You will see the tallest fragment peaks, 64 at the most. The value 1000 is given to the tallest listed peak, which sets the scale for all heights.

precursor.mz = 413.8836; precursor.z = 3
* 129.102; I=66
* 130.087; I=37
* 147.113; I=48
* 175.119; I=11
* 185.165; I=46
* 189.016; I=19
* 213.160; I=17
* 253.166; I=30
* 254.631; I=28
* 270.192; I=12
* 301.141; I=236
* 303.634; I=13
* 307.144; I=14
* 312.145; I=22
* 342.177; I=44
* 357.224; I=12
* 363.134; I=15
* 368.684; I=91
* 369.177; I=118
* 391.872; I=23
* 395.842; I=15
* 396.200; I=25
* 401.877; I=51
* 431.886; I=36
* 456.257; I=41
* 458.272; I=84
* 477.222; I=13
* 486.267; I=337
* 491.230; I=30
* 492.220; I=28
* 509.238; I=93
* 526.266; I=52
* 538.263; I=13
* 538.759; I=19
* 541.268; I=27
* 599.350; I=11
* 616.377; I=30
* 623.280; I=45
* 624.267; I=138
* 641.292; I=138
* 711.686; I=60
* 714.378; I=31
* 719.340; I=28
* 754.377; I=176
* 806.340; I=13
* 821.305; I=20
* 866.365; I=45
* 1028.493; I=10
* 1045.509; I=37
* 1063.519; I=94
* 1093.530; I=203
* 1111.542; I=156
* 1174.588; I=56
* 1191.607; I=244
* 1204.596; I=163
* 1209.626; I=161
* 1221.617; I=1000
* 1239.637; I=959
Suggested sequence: unknown

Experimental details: Source species: Homo sapiens. Recorded for this sample: strain: Jurkat T cells with Raji B cells; material: cell lysate; extract: Strep-Tactin affinity purification of PD-1 complexes. Digested with trypsin. What were the spectra measured on? Orbitrap Fusion Lumos. Peaks come from MaxQuant's processed lists, in which most multiply charged fragments are given as 1+.